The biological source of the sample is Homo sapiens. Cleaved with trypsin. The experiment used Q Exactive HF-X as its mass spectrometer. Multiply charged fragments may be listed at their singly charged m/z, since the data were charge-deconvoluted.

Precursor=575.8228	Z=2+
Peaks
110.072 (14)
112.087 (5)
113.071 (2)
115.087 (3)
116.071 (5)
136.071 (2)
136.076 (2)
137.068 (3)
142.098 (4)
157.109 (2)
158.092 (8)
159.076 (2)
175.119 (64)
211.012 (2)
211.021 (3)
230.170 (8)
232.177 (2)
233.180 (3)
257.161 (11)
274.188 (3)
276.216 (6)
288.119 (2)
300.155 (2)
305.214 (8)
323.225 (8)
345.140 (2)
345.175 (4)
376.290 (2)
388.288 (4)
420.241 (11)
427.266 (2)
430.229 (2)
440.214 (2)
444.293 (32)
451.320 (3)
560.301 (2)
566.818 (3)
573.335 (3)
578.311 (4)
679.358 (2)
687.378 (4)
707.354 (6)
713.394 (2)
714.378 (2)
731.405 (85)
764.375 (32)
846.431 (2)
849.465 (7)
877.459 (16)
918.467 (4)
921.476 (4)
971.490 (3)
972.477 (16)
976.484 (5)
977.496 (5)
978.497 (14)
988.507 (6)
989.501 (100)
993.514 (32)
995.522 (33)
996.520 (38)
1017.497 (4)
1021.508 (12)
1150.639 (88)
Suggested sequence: [TMTpro]-DGTEGLVR (99%)
Error: -0.3 ppm | Bond coverage: 6 of 7 | Protein match: ATP synthase F(1) complex subunit beta, mitochondrial (ATP5F1B, P06576) | Residues: 114-121 | Organism: Homo sapiens
Annotated peaks: y1 = 175.12, y2 = 274.19, y4 = 444.29, y5 = 573.34, y7 = 731.41, b1 = 420.24, b3 = 578.31, b4 = 707.35, b5 = 764.38, b6 = 877.46, y1-H2O = 157.11, y1-NH3 = 158.09, y2-NH3 = 257.16, y4-NH3 = 427.27, y7-H2O = 713.39, y7-NH3 = 714.38, b3-H2O = 560.30, a4 = 679.36, a6 = 849.47, precursor-H2O++ = 566.82, precursor = 1150.64, GTE internal = 288.12, EGL internal = 300.16, GTEG internal = 345.14, imm R-NH3 = 112.09, tag ion = 305.21